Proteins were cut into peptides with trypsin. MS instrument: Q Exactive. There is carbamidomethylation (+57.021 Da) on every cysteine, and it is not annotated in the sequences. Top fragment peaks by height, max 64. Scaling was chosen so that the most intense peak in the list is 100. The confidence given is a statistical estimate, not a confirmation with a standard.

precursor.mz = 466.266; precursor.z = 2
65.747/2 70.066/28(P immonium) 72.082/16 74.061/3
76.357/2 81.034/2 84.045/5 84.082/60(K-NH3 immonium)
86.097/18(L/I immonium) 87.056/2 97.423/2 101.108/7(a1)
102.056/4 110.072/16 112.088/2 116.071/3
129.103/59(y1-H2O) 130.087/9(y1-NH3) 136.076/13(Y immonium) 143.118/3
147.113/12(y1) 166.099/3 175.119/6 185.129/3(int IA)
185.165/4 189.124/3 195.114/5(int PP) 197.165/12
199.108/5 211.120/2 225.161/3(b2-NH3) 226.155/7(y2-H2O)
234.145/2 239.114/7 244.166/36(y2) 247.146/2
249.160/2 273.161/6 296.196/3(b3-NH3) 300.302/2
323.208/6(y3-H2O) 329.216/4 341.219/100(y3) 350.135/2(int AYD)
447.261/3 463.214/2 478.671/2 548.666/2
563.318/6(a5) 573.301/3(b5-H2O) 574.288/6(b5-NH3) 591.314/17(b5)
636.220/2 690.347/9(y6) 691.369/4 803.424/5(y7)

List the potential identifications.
{"KIAYDPPK": "99%"}